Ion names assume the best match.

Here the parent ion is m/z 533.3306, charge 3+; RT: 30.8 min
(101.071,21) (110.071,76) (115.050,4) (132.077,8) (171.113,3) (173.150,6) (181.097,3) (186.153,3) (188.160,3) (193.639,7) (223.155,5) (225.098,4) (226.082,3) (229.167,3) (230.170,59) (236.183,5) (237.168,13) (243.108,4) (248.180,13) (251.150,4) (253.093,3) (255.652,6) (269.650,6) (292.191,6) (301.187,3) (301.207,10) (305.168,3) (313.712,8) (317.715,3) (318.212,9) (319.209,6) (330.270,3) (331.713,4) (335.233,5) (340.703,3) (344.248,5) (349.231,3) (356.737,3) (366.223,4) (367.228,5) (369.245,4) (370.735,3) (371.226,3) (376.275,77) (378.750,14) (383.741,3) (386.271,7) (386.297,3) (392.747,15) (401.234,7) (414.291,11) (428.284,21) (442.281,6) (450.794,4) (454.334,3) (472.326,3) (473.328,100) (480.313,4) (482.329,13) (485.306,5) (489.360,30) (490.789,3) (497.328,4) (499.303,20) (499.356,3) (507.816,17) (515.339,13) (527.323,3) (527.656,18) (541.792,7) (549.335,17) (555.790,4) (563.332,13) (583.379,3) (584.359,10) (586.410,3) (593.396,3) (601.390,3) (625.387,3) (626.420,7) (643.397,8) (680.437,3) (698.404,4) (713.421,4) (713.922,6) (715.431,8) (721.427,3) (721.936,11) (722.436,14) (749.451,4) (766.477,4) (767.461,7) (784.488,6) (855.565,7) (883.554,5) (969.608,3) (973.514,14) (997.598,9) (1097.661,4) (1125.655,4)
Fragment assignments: {"y1 +K[+229.1629]": 376.28, "y2 +P": 473.33, "y2(2+)": 237.17, "y3 +Q": 601.39, "y4 +N": 715.43, "b1 +[+229.1629]-R": 386.27, "b1(2+)": 193.64, "b2 +L": 499.36, "b4(2+) +PT": 349.23, "b5 +S": 784.49, "b5(2+)": 392.75, "b6 +V": 883.55, "b6(2+)": 442.28, "b7 +N": 997.60, "b7(2+)": 499.30, "b8 +Q": 1125.66, "b8(2+)": 563.33, "y3-H2O": 583.38, "y3-NH3": 584.36, "y4-NH3": 698.40, "b2-NH3": 482.33, "b5-H2O": 766.48, "b5-NH3": 767.46, "b5-H2O(2+)": 383.74, "b7-NH3(2+)": 490.79, "a6": 855.57, "a7": 969.61, "a8": 1097.66, "p-H2O(3+)": 527.32, "p-NH3(3+)": 527.66, "imm(Q)": 101.07, "intact tag": 230.17}
Rank 1: [+229.1629]-RLPTSVNQPK[+229.1629] (confidence 0.99)
PTMs: a TMT 6/10/11-plex tag on the N-terminus and a TMT 6/10/11-plex tag on K10 | Mass error: -1.1 ppm | Bonds covered: 8 of 9 | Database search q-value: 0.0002 | Observed mass: 1596.970 Da | Stretches of unproven order: P3-T4
Apparently also in the isolation window: [+229.1629]-ALTQTGGDHIK[+229.1629] [z=3] - b2 414.29, y2 489.36, b3 515.34, y3 626.42, b4 643.40, b8 973.51

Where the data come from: The protein sample was treated with trypsin for digestion. Acquired on Q Exactive with HCD.